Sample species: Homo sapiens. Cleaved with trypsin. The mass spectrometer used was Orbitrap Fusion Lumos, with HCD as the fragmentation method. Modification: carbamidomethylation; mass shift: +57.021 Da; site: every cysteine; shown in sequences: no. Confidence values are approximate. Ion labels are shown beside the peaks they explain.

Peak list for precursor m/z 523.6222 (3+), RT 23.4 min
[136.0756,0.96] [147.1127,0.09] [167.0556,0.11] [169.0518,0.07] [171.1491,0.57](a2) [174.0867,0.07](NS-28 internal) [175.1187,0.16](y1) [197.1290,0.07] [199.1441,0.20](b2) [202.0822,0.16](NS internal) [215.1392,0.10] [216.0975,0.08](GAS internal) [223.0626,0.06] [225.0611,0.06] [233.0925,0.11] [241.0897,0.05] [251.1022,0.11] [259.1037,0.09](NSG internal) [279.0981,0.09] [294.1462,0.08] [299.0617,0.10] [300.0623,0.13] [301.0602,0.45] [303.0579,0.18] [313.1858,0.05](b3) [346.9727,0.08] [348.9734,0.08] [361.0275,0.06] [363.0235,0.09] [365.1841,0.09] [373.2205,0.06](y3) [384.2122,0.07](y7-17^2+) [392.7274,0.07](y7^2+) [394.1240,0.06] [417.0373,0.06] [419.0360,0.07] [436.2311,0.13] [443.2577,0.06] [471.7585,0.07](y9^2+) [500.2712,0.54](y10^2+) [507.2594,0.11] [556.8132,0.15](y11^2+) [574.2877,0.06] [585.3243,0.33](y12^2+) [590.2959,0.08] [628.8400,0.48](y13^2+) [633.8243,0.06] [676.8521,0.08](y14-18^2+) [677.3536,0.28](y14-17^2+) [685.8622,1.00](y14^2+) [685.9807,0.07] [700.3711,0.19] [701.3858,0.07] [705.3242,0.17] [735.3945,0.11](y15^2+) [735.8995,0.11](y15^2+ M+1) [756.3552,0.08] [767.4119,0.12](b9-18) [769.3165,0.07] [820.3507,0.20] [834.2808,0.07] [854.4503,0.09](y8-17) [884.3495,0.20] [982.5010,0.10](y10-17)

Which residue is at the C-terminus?
Residue: arginine (R).

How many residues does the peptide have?
The peptide is 16 residues long.

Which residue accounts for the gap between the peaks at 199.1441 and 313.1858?
The distance between the peaks is 114.0417, which fits the residue mass of asparagine (N), 114.0429.

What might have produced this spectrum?
VVNSGLGASPASRPTR
P(correct): 99%

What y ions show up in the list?
y1, y3, y7, y9, y10, y11, y12, y13, y14 and y15.